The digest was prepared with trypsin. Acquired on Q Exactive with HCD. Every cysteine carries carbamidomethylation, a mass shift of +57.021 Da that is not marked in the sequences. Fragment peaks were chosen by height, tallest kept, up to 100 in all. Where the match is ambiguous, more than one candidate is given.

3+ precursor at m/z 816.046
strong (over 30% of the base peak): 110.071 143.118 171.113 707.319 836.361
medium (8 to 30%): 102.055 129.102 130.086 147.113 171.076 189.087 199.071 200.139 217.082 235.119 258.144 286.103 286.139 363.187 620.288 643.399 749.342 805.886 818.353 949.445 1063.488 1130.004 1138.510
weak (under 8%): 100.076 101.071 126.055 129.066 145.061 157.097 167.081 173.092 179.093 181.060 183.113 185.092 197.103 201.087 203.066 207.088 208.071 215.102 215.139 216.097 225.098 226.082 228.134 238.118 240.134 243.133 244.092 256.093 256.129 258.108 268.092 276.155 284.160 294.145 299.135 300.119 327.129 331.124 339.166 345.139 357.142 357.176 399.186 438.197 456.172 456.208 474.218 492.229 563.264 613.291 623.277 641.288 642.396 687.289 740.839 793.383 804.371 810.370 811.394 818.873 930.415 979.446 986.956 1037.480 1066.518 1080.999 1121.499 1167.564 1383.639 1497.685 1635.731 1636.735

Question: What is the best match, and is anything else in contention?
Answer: AVDSTLSHPSATSENIESGAESEK
Est. probability: 99%

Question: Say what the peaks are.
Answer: a2 at 143.118, y8 at 836.361, immonium H at 110.071, b2 at 171.113, y7 at 707.319, y3 at 363.187, y22++ at 1138.510, y6 at 620.288, y1-H2O at 129.102, y1 at 147.113, y1-NH3 at 130.086, b3 at 286.139, a3 at 258.144, y8-H2O at 818.353, immonium E at 102.055, int(SE-H2O) at 199.071, int(SE) at 217.082, b15++ at 749.342, int(ST-H2O) at 171.076, b16++ at 805.886, int(NI-CO) at 200.139, int(ST) at 189.087, y9 at 949.445, y10 at 1063.488, int(HP) at 235.119, y22-NH3++ at 1130.004, int(SH) at 225.098, y4 at 492.229, b5 at 474.218, int(VD) at 215.102, int(SH-CO) at 197.103, y5 at 563.264, b5-H2O at 456.208, y2 at 276.155, int(SEN) at 331.124, parent-NH3+++ at 810.370, int(SGA) at 216.097, int(PS-H2O) at 167.081, b8 at 811.394, int(ENI) at 357.176, int(AE) at 201.087, b12 at 1167.564, int(GAE) at 258.108, int(ESGA) at 345.139, int(DS) at 203.066, y21++ at 1080.999, int(ENI-H2O) at 339.166, int(EN-H2O) at 226.082, y19++ at 986.956, y16 isotope at 1636.735, b8-H2O at 793.383, y18++ at 930.415, int(PSA-H2O) at 238.118, int(SG) at 145.061, int(TL) at 215.139, int(EN) at 244.092, b11 at 1066.518, int(PS) at 185.092, int(NI) at 228.134, int(PSA) at 256.129, y16 at 1635.731, int(IE) at 243.133, b14 at 1383.639, y3-H2O++ at 173.092, b15 at 1497.685, int(PS-CO) at 157.097, int(GA) at 129.066, int(GA-CO) at 101.071, y20++ at 1037.480, int(SH-H2O) at 207.088

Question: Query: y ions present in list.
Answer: y1, y2, y3, y4, y5, y6, y7, y8, y9, y10, y16, y18, y19, y20, y21 and y22.

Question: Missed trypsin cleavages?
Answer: None were missed.